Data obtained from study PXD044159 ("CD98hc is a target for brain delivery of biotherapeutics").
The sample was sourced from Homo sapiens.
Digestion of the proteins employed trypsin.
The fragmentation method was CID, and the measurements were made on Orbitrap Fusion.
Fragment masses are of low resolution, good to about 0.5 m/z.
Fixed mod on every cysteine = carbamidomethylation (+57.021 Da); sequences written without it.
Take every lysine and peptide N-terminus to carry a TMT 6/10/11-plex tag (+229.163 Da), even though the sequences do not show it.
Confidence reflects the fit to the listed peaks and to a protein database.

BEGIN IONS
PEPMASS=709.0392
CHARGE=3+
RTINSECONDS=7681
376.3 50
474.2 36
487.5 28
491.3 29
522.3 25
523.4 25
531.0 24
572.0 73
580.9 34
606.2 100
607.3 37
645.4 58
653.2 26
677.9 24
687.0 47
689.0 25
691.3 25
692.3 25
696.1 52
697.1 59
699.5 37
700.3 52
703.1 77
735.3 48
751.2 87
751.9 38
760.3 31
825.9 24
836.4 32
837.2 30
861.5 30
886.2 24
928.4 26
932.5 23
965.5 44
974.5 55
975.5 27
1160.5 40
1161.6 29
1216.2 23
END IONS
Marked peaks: 376.3 [y1], 491.3 [y2], 522.3 [b7-H2O^2+], 572.0 [b8-H2O^2+], 580.9 [b8^2+], 606.2 [y3], 607.3 [y3 iso1], 645.4 [b9^2+], 687.0 [b10-H2O^2+], 696.1 [b10^2+], 703.1 [parent-H2O^3+], 735.3 [y4], 760.3 [b11^2+], 836.4 [y5], 861.5 [b5], 965.5 [y6], 974.5 [b6], 975.5 [b6 iso1], 1160.5 [b8], 1161.6 [b8 iso1]
Candidate: FQIQDISVETEDN[Deamidated]K
Reliability: 99%
Runners-up: -
Mods: deamidation on N13
Error: -1.6 ppm
Explained intensity: 58%
Bond coverage: 8 of 13
Observed mass: 2124.096 Da